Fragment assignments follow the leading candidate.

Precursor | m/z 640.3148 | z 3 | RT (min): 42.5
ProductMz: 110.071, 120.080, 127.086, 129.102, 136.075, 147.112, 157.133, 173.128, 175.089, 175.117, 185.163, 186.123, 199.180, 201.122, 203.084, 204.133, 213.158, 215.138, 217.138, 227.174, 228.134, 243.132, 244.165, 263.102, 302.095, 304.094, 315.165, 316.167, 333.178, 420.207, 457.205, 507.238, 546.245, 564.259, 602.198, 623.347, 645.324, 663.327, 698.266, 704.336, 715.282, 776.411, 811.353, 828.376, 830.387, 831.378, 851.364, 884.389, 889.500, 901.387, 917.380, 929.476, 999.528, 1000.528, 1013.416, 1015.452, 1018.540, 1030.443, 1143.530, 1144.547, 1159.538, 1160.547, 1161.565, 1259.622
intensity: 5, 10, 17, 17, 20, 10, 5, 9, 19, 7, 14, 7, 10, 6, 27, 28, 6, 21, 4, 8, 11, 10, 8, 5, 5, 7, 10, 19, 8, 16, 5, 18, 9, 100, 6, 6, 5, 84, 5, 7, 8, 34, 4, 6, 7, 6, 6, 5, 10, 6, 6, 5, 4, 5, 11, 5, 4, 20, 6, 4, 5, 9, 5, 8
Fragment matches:
- y1 +K, 147.112
- y2 +G, 204.133
- y3 +E, 333.178
- y4 +S, 420.207
- y5 +S, 507.238
- y6 +G, 564.259
- y7 +V, 663.327
- y8 +I, 776.411
- y9 +I, 889.500
- y10 +E, 1018.540
- b2 +AM, 203.084
- b3 +I, 316.167
- b9, 1030.443
- b10 +I, 1143.530
- y1-H2O, 129.102
- y2-H2O, 186.123
- y3-H2O, 315.165
- y6-H2O, 546.245
- y10-H2O, 1000.528
- b9-NH3, 1013.416
- a2, 175.089
- internal IV-CO, 185.163
- internal IL-CO, 199.180
- internal IV, 213.158
- internal EI-CO, 215.138
- internal IL, 227.174
- internal LN, 228.134
- internal EI, 243.132
- internal LNND, 457.205
Match: AMILNNDEEIIVGSSEGK, probability 99%
Modified residues: none
Formula: C80H135N21O31S
Precursor error: -6.7 ppm
Share of listed intensity explained: 70%
Bond coverage: 12 of 17
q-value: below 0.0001
Precursor neutral mass: 1917.923 Da
Order taken from the database: A1-M2, L4-E8

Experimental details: Proteins were proteolysed with trypsin. Fragmentation by HCD; spectra measured on Orbitrap Exploris 480.